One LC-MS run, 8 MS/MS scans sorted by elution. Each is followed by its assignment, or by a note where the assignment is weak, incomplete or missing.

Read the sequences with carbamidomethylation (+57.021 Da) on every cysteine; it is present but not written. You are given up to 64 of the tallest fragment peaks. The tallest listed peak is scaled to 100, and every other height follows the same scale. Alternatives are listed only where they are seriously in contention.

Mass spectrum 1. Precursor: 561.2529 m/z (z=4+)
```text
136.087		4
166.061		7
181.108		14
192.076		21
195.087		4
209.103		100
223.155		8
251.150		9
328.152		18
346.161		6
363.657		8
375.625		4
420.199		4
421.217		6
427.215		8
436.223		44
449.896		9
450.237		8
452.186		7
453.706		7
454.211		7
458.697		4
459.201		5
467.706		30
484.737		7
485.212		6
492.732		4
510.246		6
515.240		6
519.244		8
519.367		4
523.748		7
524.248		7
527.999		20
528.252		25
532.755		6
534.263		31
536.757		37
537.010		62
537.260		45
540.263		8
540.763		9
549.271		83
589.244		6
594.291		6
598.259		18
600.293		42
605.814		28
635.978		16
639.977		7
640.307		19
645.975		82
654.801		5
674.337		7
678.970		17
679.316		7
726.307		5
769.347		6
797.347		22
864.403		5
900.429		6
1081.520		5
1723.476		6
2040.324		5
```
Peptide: AHHGEAGHHLPEPS(ph)SRETGR
Confidence: low, 40%
Close rivals: AHHGEAGHHLPEPSS(ph)RETGR [very low, 30%]; AHHGEAGHHLPEPSSRET(ph)GR [very low, 15%]
Same sequence; the site is what is uncertain.
From protein: Stanniocalcin-2 (STC2, O76061); Neutral mass: 2240.982 Da
Peak assignments under the best match: 485.212 y(8)(2+) | 598.259 y(10)(2+) | 654.801 y(11)(2+) | 209.103 b(2) | 346.161 b(3) | 797.347 b(8) | 467.706 b(9)(2+) | 524.248 b(10)(2+) | 436.223 y(8)-H3PO4(2+) | 549.271 y(10)-H3PO4(2+) | 605.814 y(11)-H3PO4(2+) | 674.337 y(12)-H3PO4(2+) | 328.152 b(3)-H2O | 458.697 b(9)-H2O(2+) | 515.240 b(10)-H2O(2+) | 181.108 a(2) | 769.347 a(8) | 536.757 precursor-H3PO4(4+) | 195.087 HG internal | 223.155 HL-CO internal | 251.150 HL internal | 459.201 b(9)-H2O(2+) M+1 | 537.010 precursor-H3PO4(4+) M+1 | 537.260 precursor-H3PO4(4+) M+2

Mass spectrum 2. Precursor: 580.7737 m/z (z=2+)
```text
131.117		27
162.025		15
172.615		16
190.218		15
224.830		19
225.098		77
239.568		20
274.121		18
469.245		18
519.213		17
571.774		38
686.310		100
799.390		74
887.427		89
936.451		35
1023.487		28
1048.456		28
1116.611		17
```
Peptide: ICSSATETYK picked at isotope +1
Confidence: low, 50%
Close rivals: -
Neutral mass: 1159.533 Da (M+1 peak)
Peak assignments: 799.390 y(7) | 274.121 b(2) | 519.213 b(5)

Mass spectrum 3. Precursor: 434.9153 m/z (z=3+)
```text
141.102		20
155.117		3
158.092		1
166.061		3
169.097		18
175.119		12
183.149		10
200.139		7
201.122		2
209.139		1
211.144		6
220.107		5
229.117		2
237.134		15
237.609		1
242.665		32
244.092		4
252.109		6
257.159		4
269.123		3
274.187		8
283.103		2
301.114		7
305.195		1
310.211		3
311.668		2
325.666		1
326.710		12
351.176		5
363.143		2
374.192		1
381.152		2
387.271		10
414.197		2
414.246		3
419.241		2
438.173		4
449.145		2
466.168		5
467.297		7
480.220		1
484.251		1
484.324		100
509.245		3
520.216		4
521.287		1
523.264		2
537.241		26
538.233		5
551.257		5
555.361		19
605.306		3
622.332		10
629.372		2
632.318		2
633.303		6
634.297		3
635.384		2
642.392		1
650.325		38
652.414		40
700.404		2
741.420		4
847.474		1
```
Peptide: unknown
Neutral mass: 1301.724 Da

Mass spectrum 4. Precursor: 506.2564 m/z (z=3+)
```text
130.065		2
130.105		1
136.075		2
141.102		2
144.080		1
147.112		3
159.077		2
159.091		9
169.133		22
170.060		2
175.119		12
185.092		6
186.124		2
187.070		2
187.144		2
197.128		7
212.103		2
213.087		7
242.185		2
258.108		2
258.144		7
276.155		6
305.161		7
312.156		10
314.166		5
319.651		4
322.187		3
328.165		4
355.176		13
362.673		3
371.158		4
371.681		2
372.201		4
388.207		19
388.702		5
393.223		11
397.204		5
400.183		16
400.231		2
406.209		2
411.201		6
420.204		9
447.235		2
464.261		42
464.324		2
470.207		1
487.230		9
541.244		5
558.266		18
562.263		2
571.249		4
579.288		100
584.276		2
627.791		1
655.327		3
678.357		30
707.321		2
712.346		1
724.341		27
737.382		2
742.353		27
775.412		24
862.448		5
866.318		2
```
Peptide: unknown
Neutral mass: 1515.747 Da

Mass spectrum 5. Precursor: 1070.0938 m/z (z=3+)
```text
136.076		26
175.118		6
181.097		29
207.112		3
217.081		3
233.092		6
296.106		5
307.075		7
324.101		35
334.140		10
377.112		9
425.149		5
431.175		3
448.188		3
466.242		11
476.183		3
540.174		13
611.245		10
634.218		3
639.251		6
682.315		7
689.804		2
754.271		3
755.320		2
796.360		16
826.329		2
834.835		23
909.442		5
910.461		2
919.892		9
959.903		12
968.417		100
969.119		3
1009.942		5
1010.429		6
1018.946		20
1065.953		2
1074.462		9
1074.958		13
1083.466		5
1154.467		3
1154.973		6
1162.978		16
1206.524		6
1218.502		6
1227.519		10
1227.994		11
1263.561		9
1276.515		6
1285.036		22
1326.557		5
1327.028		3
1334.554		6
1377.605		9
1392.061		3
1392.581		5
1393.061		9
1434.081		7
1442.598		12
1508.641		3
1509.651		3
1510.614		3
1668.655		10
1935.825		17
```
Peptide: YCTDVDECQTPGICMNGHCINSEGSFR picked at isotope +1
Confidence: high, 99%
Close rivals: -
From protein: Fibrillin-2 (FBN2, P35556); Neutral mass: 3207.260 Da (M+1 peak); Order taken from the database: Y1-C2, C8-Q9, G12-I13, H18-C19, S22-E23, G24-F26
Peak assignments: 175.118 y(1) | 466.242 y(4) | 682.315 y(6) | 796.360 y(7) | 909.442 y(8) | 1206.524 y(10) | 1263.561 y(11) | 1377.605 y(12) | 1508.641 y(13) | 1668.655 y(14) | 834.835 y(14)(2+) | 919.892 y(16)(2+) | 1935.825 y(17) | 968.417 y(17)(2+) | 1018.946 y(18)(2+) | 1162.978 y(20)(2+) | 1227.519 y(21)(2+) | 1285.036 y(22)(2+) | 1334.554 y(23)(2+) | 1392.061 y(24)(2+) | 1442.598 y(25)(2+) | 324.101 b(2) | 425.149 b(3) | 540.174 b(4) | 639.251 b(5) | 754.271 b(6) | 826.329 y(14)-NH3(2+) | 959.903 y(17)-NH3(2+) | 1009.942 y(18)-H2O(2+) | 1010.429 y(18)-NH3(2+) | 1074.462 y(19)-NH3(2+) | 1154.467 y(20)-NH3(2+) | 1218.502 y(21)-H2O(2+) | 1276.515 y(22)-NH3(2+) | 1434.081 y(25)-NH3(2+) | 296.106 a(2) | 611.245 a(5) | 217.081 TD internal | 377.112 CTD internal | 431.175 TDVD internal | 476.183 CTDV internal | 136.076 Imm-Y | 1074.958 y(19)-NH3(2+) M+1 | 1154.973 y(20)-NH3(2+) M+1 | 1509.651 y(13) M+1

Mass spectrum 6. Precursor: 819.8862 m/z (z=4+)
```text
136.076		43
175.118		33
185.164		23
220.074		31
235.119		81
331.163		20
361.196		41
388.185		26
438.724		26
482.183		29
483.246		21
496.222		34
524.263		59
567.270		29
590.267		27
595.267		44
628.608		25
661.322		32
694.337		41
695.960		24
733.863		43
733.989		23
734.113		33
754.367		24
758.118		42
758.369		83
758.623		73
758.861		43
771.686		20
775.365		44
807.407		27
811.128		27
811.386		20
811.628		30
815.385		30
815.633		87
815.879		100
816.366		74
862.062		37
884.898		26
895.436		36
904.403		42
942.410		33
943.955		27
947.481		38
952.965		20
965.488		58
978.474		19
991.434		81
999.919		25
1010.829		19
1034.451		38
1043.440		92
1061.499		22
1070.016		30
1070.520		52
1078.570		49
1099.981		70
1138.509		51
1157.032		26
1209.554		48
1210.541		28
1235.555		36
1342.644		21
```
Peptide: (+26)-RPGTGAERGGLMVSEM(ox)ESHPPSQGPGDGERR
Confidence: very low, 15%
Close rivals: (+26)-RPGTGAERGGLMVSEMESHPPSQGP(ox)GDGERR [very low, 10%]
Same sequence; the site is what is uncertain.
Neutral mass: 3275.516 Da
Peak assignments under the best match: 175.118 y(1) | 1034.451 y(19)(2+) | 1099.981 y(20)(2+) | 904.403 y(25)(3+) | 965.488 b(10) | 483.246 b(10)(2+) | 1078.570 b(11) | 1061.499 b(20)(2+) | 1138.509 y(11)-NH3 | 1235.555 y(12)-NH3 | 947.481 b(10)-H2O | 754.367 b(15)-NH3(2+) | 815.385 precursor-H2O(4+) | 815.633 precursor-NH3(4+) | 815.879 precursor-NH3(4+) M+1

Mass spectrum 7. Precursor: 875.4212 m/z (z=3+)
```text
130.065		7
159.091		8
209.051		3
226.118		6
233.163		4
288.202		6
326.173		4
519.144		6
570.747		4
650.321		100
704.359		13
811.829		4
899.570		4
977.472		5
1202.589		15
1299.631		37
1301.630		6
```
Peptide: unknown
Neutral mass: 2623.242 Da

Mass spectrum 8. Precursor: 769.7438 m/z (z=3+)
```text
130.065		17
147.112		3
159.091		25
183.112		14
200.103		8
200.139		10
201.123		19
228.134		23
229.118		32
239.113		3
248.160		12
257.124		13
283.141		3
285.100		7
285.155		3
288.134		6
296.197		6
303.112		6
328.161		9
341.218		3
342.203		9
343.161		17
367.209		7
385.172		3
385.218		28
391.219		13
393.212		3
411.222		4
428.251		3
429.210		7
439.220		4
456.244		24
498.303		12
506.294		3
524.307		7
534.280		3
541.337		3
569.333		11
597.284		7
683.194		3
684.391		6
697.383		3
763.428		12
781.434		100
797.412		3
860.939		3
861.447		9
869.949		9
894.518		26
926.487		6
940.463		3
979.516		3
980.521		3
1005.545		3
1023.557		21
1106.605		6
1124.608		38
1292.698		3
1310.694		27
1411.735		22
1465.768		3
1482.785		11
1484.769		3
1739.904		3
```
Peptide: unassigned
Neutral mass: 2306.210 Da

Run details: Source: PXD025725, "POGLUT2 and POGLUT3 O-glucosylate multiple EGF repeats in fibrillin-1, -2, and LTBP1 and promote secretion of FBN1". Sample source (organism): Homo sapiens. Conditions of this sample: strain: HEK293T; material: recombinant protein purified from conditioned medium; genotype: POGLUT2 and POGLUT3 double knockout; protein: FBN2 N-terminal fragment. Peptides were generated by digestion with trypsin. Peptides were fragmented with HCD and the spectra were recorded on Q Exactive.